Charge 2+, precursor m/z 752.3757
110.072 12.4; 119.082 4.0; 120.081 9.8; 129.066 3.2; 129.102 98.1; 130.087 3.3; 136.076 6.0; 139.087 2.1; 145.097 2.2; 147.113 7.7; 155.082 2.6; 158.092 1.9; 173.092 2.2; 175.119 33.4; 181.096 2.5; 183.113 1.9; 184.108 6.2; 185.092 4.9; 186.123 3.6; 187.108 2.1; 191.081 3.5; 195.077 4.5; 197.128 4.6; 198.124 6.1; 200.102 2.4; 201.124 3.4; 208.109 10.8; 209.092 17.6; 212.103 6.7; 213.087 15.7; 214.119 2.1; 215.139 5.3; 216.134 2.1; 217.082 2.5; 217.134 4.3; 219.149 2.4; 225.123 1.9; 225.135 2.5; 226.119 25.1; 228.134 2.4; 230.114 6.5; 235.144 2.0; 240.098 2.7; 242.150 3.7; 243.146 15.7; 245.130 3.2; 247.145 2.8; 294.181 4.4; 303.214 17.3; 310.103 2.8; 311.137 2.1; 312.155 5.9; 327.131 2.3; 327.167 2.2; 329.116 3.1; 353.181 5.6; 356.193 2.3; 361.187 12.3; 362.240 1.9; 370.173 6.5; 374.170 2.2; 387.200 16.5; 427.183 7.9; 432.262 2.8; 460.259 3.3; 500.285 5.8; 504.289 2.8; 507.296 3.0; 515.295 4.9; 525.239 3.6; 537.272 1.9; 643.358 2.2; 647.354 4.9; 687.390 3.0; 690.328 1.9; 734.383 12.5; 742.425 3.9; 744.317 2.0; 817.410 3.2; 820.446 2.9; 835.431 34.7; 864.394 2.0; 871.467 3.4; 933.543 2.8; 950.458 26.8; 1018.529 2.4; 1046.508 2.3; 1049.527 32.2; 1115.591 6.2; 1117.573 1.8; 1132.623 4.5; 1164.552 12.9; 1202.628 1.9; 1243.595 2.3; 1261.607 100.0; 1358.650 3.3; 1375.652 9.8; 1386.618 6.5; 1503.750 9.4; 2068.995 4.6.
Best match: KNPDVDTSFLPDR, 99%
Modified residues: none | Molecular formula: C65H102N18O23 | Calculated mass: 1502.7365 Da | Mass error: +0.2 ppm | Matched intensity: 52% | Bonds covered: 11 of 12 | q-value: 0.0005 | Observed mass: 1502.737 Da
Fragment ions: 175.119 [y1], 387.200 [y3], 500.285 [y4], 647.354 [y5], 734.383 [y6], 835.431 [y7], 950.458 [y8], 1049.527 [y9], 1164.552 [y10], 1261.607 [y11], 1375.652 [y12], 243.146 [b2], 158.092 [y1-NH3], 370.173 [y3-NH3], 1243.595 [y11-H2O], 225.135 [b2-H2O], 226.119 [b2-NH3], 537.272 [b5-NH3], 1503.750 [p], 184.108 [internal-NP-CO], 185.092 [internal-PD-CO], 212.103 [internal-NP], 213.087 [internal-PD], 217.082 [internal-DT], 312.155 [internal-PDV], 327.131 [internal-NPD], 427.183 [internal-PDVD], 120.081 [immonium F]

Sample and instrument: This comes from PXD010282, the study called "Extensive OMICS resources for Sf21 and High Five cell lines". Organisms in this study: Spodoptera frugiperda and Trichoplusia ni. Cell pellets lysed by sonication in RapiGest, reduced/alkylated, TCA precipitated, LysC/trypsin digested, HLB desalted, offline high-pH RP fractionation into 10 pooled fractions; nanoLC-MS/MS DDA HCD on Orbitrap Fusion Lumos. Sample conditions: strain: Sf21; material: cells; extract: tryptic peptides, high pH reversed-phase prefractionated; method: MaxQuant Andromeda peak list, HCD FTMS. Proteins were proteolysed with trypsin. Note that fragments of known charge are reported as if singly charged.